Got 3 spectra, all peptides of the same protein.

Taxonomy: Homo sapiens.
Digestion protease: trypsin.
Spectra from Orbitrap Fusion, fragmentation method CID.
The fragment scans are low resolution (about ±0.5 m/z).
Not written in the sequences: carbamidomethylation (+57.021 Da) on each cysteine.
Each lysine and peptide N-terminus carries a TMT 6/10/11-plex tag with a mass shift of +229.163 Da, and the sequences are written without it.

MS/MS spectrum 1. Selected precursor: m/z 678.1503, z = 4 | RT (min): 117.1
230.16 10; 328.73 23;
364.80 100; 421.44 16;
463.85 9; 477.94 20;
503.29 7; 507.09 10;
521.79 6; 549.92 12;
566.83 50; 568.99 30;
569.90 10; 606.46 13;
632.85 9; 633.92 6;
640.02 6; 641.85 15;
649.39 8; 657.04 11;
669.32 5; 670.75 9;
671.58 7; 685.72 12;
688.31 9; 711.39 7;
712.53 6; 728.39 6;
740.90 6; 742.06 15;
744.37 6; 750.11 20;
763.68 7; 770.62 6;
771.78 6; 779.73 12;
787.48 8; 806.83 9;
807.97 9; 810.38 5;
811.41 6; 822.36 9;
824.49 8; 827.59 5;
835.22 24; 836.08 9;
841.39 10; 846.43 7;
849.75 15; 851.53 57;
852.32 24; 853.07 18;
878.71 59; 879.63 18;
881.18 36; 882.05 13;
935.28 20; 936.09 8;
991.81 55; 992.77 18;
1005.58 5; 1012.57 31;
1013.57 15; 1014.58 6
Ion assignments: 688.31 y6 | 787.48 y7 | 1012.57 y9 | 685.72 y10^2 | 750.11 y11^2 | 806.83 y12^2 | 835.22 y13^2 | 878.71 y14^2 | 935.28 y15^2 | 991.81 y16^2 | 728.39 b4 | 364.80 b4^2 | 841.39 b5 | 421.44 b5^2 | 477.94 b6^2 | 549.92 b8^2 | 606.46 b9^2 | 670.75 b10^2 | 849.75 b11^2 | 566.83 b11^3 | 641.85 b13^3 | 779.73 b17^3 | 822.36 b18^3 | 740.90 y11-H2O^2 | 711.39 b4-NH3 | 824.49 b5-NH3 | 1013.57 y9 isotope
Top candidate: RVQDILSGIEKPQVSNIQAR, secure

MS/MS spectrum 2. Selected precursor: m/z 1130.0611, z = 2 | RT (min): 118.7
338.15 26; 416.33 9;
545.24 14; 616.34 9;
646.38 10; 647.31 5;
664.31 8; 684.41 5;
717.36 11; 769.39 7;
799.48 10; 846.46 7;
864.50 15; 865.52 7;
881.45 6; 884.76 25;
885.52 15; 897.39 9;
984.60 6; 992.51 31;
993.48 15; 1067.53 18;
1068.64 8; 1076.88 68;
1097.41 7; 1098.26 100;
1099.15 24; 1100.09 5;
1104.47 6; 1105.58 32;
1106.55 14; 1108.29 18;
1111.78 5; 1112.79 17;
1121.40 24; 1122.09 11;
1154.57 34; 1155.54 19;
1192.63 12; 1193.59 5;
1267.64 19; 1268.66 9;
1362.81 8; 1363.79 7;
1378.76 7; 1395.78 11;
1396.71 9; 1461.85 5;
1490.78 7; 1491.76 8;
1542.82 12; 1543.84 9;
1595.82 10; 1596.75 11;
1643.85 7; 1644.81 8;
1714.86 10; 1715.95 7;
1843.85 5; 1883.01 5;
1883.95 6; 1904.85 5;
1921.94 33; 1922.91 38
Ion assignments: 338.15 y2 | 769.39 y6 | 897.39 y7 | 1067.53 y9 | 1154.57 y10 | 1267.64 y11 | 1395.78 y12 | 1542.82 y13 | 1643.85 y14 | 1714.86 y15 | 1843.85 y16 | 416.33 b2 | 545.24 b3 | 616.34 b4 | 717.36 b5 | 864.50 b6 | 992.51 b7 | 1105.58 b8 | 1192.63 b9 | 1362.81 b11 | 1490.78 b12 | 1921.94 b16 | 1378.76 y12-NH3 | 846.46 b6-H2O | 1904.85 b16-NH3 | 1121.40 p-H2O^2 | 865.52 b6 isotope | 1068.64 y9 isotope | 1106.55 b8 isotope | 1155.54 y10 isotope | 1193.59 b9 isotope | 1268.66 y11 isotope | 1363.79 b11 isotope | 1396.71 y12 isotope | 1491.76 b12 isotope | 1543.84 y13 isotope | 1644.81 y14 isotope | 1715.95 y15 isotope | 1922.91 b16 isotope
Top candidate: GEEATFQISGLQTNTDYR, secure

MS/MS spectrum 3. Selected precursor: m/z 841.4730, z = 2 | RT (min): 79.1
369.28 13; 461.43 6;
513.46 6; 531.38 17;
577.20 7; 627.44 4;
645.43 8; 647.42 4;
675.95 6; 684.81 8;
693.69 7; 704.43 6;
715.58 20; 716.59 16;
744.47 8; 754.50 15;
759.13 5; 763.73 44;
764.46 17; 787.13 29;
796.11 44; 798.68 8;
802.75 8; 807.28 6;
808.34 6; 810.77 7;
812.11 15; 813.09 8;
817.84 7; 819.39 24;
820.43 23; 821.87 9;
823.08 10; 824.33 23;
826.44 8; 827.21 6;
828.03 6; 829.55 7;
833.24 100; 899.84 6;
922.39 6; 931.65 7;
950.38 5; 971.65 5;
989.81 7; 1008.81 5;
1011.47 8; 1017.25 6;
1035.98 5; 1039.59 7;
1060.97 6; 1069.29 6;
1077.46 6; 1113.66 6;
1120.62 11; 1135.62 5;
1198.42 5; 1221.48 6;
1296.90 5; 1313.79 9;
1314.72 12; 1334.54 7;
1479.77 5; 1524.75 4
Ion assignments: 369.28 y3 | 531.38 b3 | 715.58 b5 | 1313.79 b10 | 754.50 b12^2 | 513.46 b3-H2O
Top candidate: TLSIAPGQCRPPR, secure

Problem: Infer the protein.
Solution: Fibronectin type III domain-containing protein 3B (FNDC3B, Q53EP0).

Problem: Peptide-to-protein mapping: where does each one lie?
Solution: RVQDILSGIEKPQVSNIQAR (271-290), TLSIAPGQCRPPR (666-678), GEEATFQISGLQTNTDYR (1105-1122).

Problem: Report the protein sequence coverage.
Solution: 51 of the 1204 residues, or 4%.